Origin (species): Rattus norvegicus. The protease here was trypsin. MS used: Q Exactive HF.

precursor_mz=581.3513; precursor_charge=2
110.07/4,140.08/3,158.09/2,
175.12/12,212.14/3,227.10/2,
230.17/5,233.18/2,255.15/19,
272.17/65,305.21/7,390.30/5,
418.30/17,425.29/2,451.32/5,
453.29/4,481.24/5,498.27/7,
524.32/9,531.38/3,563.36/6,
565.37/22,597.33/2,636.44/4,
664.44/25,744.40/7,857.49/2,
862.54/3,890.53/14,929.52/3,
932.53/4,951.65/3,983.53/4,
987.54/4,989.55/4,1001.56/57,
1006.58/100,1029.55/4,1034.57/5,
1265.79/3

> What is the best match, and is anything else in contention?
(+304.21)-LFVPEPR (confidence 99%)

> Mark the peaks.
[(158.09, "y1-NH3"), (175.12, "y1"), (227.10, "int(PE)"), (255.15, "y2-NH3"), (272.17, "y2"), (305.21, "tag ion"), (390.30, "a1"), (418.30, "b1"), (481.24, "y4-NH3"), (498.27, "y4"), (565.37, "b2"), (597.33, "y5"), (636.44, "a3"), (664.44, "b3"), (744.40, "y6"), (862.54, "a5"), (890.53, "b5")]